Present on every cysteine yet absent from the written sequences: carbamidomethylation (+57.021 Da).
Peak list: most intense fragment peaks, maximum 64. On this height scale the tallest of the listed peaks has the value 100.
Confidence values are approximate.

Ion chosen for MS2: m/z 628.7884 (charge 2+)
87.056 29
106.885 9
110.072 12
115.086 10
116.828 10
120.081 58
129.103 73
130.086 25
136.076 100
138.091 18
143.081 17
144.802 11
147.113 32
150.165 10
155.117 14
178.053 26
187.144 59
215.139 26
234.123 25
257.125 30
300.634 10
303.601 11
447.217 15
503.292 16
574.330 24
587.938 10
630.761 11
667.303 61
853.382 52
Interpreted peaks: 147.11 -> y1 +K, 447.22 -> y5, 667.30 -> y7 +GY, 853.38 -> y8 +W, 143.08 -> b2 +AA, 257.13 -> b3 +N, 129.10 -> y1-H2O, 130.09 -> y1-NH3, 115.09 -> a2, 87.06 -> Imm-N, 120.08 -> Imm-F, 136.08 -> Imm-Y
Candidate: AANFWGYGGEGK
Estimated confidence: almost certain
Modifications: none | Elemental formula: C58H77N15O17 | Theoretical neutral mass: 1255.5622 Da | Error: +0.0 ppm | Intensity explained: 63% | Backbone bonds with an ion: 6 of 11

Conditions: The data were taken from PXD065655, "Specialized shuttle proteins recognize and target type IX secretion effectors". Sample: Flavobacterium johnsoniae. Recorded for this sample: strain: CJ1827 (streptomycin-resistant derivative of ATCC 17061); material: cell lysate; medium: Casitone Yeast Extract (CYE); extract: anti-GFP co-immunoprecipitation after DSSO cross-linking. The digest was prepared with trypsin. Which instrument? Q Exactive Plus. Peaks come from MaxQuant's processed lists, in which most multiply charged fragments are given as 1+.